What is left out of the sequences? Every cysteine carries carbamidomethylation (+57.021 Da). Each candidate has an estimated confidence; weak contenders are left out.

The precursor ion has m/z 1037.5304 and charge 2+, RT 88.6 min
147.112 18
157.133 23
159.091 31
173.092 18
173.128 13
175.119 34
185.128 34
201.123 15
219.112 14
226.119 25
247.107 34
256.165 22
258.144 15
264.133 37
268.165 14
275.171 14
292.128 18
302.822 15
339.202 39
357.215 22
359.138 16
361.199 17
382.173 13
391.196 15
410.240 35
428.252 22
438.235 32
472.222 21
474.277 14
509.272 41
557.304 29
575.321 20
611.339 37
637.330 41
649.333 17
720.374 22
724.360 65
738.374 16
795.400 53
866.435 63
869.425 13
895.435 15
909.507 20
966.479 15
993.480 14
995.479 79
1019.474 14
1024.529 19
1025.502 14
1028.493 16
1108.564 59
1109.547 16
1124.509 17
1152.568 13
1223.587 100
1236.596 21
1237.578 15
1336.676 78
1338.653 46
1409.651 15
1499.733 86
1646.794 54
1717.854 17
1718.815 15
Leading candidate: KEVAFHCLEGYVLQGAPR (90%)
Calculated monoisotopic mass: 2073.0466 Da
Share of listed intensity explained: 22%
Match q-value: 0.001
Species: Mus musculus
Precursor neutral mass: 2073.046 Da
Peak identities:
- y1, 175.119
- internal GAP, 226.119
- b2, 258.144
- b3-H2O, 339.202
- b3, 357.215
- b4-H2O, 410.240
- b4, 428.252
- b5-H2O, 557.304
- b5, 575.321
- b15 2+, 866.435
- y13, 1499.733
- y15, 1717.854

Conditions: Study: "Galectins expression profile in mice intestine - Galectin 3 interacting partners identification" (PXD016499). The sample is from Mus musculus. Recorded for this sample: strain: C57BL/6; material: jejunum enterocytes. Digested with trypsin. Fragmentation by HCD.